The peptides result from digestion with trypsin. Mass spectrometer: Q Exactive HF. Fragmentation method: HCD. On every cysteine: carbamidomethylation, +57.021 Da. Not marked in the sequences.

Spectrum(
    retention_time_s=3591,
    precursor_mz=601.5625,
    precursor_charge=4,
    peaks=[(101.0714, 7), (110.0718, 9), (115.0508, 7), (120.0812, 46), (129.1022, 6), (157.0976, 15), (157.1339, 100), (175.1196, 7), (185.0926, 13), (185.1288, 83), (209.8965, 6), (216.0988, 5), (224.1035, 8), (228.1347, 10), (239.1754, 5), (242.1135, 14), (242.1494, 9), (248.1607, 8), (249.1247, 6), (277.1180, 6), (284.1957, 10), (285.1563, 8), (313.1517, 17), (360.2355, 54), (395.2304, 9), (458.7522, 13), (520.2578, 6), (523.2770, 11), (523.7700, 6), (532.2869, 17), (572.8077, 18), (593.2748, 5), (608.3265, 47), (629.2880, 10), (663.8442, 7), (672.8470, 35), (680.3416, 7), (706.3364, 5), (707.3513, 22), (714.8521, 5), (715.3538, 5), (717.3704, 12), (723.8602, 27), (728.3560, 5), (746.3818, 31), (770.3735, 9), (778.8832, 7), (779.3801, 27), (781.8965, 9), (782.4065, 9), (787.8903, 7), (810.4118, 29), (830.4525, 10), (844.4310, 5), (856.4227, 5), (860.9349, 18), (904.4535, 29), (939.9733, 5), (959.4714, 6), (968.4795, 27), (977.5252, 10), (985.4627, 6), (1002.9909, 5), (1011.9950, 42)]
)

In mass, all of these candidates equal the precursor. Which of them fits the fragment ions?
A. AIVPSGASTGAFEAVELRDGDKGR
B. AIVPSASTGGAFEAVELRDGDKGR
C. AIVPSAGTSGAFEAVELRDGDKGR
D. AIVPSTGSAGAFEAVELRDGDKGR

Option A.

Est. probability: 99%
Assignments: 157.1339 = a(2) | 185.1288 = b(2) | 360.2355 = y(3) | 608.3265 = y(11)^2 | 120.0812 = imm(F) | 1011.9950 = y(20)^2 | 672.8470 = y(12)^2 | 746.3818 = y(13)^2 | 904.4535 = y(17)^2 | 810.4118 = y(15)^2 | 968.4795 = y(19)^2 | 707.3513 = y(21)^3 | 572.8077 = y(10)^2 | 860.9349 = y(16)^2 | 313.1517 = internal PSGA | 532.2869 = y(5) | 157.0976 = internal PS-CO | 242.1135 = internal PSG | 185.0926 = internal PS | 458.7522 = y(8)^2 | 523.2770 = y(9)^2 | 284.1957 = b(3) | 781.8965 = y(14)^2 | 224.1035 = internal PSG-H2O | 663.8442 = y(12)-H2O^2 | 175.1196 = y(1) | 277.1180 = internal FE | 959.4714 = y(19)-H2O^2 | 249.1247 = internal FE-CO | 939.9733 = y(18)^2 | 1002.9909 = y(20)-H2O^2 | 216.0988 = internal SGA